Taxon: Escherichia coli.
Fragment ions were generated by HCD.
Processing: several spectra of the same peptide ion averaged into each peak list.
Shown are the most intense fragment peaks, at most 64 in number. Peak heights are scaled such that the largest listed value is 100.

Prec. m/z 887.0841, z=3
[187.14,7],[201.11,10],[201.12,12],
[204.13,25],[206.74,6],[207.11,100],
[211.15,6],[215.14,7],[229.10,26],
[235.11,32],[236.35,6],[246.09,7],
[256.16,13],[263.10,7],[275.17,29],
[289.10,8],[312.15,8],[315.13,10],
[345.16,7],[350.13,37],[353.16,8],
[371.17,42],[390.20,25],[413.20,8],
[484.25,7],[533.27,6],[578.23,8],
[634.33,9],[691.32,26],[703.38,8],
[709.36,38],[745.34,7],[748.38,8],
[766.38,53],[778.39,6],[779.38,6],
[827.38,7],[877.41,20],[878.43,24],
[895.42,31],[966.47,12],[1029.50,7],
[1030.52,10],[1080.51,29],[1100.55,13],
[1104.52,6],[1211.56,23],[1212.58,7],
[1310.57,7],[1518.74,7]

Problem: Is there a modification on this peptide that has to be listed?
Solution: None to report.

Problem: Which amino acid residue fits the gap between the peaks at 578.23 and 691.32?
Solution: The separation is 113.09, consistent with leucine or isoleucine (L/I) at residue mass 113.08.

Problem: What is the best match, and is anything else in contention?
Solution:
1) SFDPMISETLVEVMNAEGPQLHTN [confident]

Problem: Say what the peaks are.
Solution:
187.14,internal TL-CO
201.11,internal PM-CO
201.12,internal IS
207.11,a2
215.14,internal TL
229.10,internal PM
235.11,b2
246.09,internal MN
263.10,internal FD
315.13,internal NAE
345.16,internal VMN
350.13,b3
353.16,y3-H2O
371.17,y3
484.25,y4
578.23,b5
691.32,b6
709.36,y6
748.38,y7-H2O
766.38,y7
877.41,y8-H2O
895.42,y8
966.47,y9
1080.51,y10
1211.56,y11
1212.58,y11 iso1

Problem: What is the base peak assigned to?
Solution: The signal at m/z 207.11 corresponds to a2, namely the first 2 residues (SF), charge 1+, minus CO.